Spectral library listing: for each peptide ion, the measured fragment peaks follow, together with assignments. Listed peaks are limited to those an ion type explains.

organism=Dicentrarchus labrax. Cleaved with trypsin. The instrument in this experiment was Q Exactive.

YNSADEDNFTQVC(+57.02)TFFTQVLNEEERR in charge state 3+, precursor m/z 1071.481
230.114 10 internal TQ
245.077 15 internal DE
250.119 14 a(2)
256.093 10 internal SAD-H2O
261.087 26 b(2)-NH3
274.103 12 internal SAD
278.114 84 b(2)
331.220 23 y(2)
347.135 37 b(3)-H2O
348.119 11 b(3)-NH3
365.146 32 b(3)
388.145 7 internal NSAD
416.700 8 y(6)++
418.172 11 b(4)-H2O
460.263 10 y(3)
473.242 12 y(7)++
522.774 7 y(8)++
533.201 8 b(5)-H2O
534.183 6 b(5)-NH3
551.210 7 b(5)
586.806 6 y(9)++
637.329 16 y(10)++
710.863 14 y(11)++
784.396 10 y(12)++
834.922 16 y(13)++
914.937 51 y(14)++
928.445 17 y(7)-NH3
964.470 42 y(15)++
1019.991 14 y(16)-NH3++
1027.517 7 y(8)-NH3
1028.500 46 y(16)++
1079.024 100 y(17)++
1144.043 7 y(18)-NH3++
1152.559 44 y(18)++
1201.071 16 y(19)-NH3++
1209.580 65 y(19)++
1256.623 13 y(10)-NH3
1258.584 11 y(20)-NH3++
1267.094 49 y(20)++
1322.614 14 y(21)-H2O++
1331.615 47 y(21)++
1380.620 14 y(22)-NH3++
1389.130 50 y(22)++
1403.692 7 y(11)-NH3
1424.649 30 y(23)++
1459.654 12 y(24)-NH3++
1468.164 44 y(24)++
1811.850 8 y(14)-NH3
Reliability: firm

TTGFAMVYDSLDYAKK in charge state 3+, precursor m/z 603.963
129.102 47 y(1)-H2O
130.086 100 y(1)-NH3
136.076 86 imm Y
147.113 19 y(1)
159.077 8 internal TG
173.129 8 internal SL-CO
175.091 11 internal AM-CO
175.108 61 a(2)
177.102 29 internal GF-CO
185.092 20 b(2)-H2O
200.139 11 internal AK
201.123 17 internal SL
203.066 6 internal DS
203.085 20 internal AM
203.103 29 b(2)
203.121 16 internal MV-CO
205.097 38 internal GF
219.113 8 internal FA
229.118 18 internal LD
231.115 8 internal MV
235.108 33 internal YA
235.144 9 internal VY-CO
242.113 16 b(3)-H2O
251.104 7 internal YD-CO
260.124 6 b(3)
263.139 6 internal VY
275.208 13 y(2)
276.134 65 internal GFA
279.098 12 internal YD
298.140 5 internal DSL-H2O
302.153 8 internal AMV
306.145 6 internal TGF
316.151 9 internal DSL
346.245 13 y(3)
350.134 8 internal DYA
392.181 7 internal LDY
407.174 10 internal GFAM
460.218 7 b(5)-H2O
509.309 24 y(4)
591.260 5 b(6)-H2O
624.335 22 y(5)
702.347 7 y(12)++
737.419 12 y(6)
824.451 32 y(7)
939.477 42 y(8)
1084.528 7 y(9)-H2O
1102.542 81 y(9)
1201.610 32 y(10)
1332.655 9 y(11)
Reliability: firm

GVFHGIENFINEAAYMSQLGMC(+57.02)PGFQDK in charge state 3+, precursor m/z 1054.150
226.082 8 internal EN-H2O
228.134 3 internal IN
235.108 3 internal AY
244.093 18 internal EN
262.140 10 y(2)
267.116 6 internal YM-CO
295.111 5 internal YM
297.120 4 internal NEA-H2O
302.150 4 internal PGF
315.130 13 internal NEA
347.138 4 internal MSQ
357.177 3 internal IEN
372.188 8 y(3)-H2O
373.171 10 y(3)-NH3
375.202 3 internal NFI
386.168 5 internal NEAA
390.199 11 y(3)
391.161 3 internal ENF
430.209 10 internal QLGM
441.224 3 b(4)
462.181 3 internal LGMC(+57.02)
498.246 4 b(5)
537.268 9 y(4)
545.236 17 internal PGFQD
594.288 8 y(5)
611.330 7 b(6)
673.332 7 y(6)-H2O
674.321 4 y(6)-NH3
679.331 11 b(12)++
691.341 100 y(6)
706.339 3 b(13)-NH3++
714.850 7 b(13)++
740.373 8 b(7)
750.368 6 b(14)++
833.357 3 y(7)-H2O
834.346 8 y(7)-NH3
851.372 30 y(7)
854.417 10 b(8)
973.491 4 a(9)
982.411 11 y(8)
1001.485 19 b(9)
1039.434 67 y(9)
1086.575 3 a(10)
1114.569 24 b(10)
1152.517 24 y(10)
1228.612 7 b(11)
1263.554 6 y(11)-NH3
1280.577 5 y(11)
1357.656 8 b(12)
1367.611 18 y(12)
1428.692 10 b(13)
1498.648 8 y(13)
1499.738 19 b(14)
1661.706 5 y(14)
1662.793 9 b(15)
1732.748 3 y(15)
1793.842 4 b(16)
1794.837 6 b(16) isotope
Reliability: firm